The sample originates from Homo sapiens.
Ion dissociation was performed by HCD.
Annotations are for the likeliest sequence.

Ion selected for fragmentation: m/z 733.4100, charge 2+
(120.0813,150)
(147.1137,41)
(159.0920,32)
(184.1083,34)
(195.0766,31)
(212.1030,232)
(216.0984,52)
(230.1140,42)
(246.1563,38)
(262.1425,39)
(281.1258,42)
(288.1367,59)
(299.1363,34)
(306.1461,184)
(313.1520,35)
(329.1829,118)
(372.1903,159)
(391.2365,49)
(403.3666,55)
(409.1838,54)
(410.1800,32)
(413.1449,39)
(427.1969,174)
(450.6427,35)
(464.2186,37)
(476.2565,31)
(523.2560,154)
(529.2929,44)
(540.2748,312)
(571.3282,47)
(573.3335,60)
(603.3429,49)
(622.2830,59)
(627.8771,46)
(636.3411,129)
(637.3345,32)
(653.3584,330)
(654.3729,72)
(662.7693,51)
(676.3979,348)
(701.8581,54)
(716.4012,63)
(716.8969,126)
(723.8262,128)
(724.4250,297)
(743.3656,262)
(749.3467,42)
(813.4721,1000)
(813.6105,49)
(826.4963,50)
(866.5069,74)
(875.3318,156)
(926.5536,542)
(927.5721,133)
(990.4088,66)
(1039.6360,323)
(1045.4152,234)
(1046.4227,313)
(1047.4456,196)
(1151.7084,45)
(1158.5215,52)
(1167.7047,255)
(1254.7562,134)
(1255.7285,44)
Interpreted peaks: 147.1137 [y1] | 184.1083 [a2] | 195.0766 [b2-NH3] | 212.1030 [b2] | 216.0984 [int SQ] | 262.1425 [y2] | 281.1258 [b3-H2O] | 299.1363 [b3] | 313.1520 [int PSQ] | 329.1829 [int SQL] | 409.1838 [b4-H2O] | 427.1969 [b4] | 523.2560 [b5-NH3] | 540.2748 [b5] | 603.3429 [y5] | 627.8771 [y11^2] | 636.3411 [b6-NH3] | 653.3584 [b6] | 676.3979 [y12^2] | 724.4250 [p-H2O^2] | 813.4721 [y7] | 926.5536 [y8] | 1039.6360 [y9] | 1167.7047 [y10]
Best hit: NPSQLLPLELVDK
Conf.: fairly high, 90%
Modifications: none; Formula: C66H112N16O21; Calculated mass: 1464.8188 Da; Precursor error: -9.1 ppm; Bond coverage: 9 of 12; Protein's organism: Homo sapiens; Measured neutral mass: 1464.805 Da; Order not shown by the fragments: P7-L8, E9-V11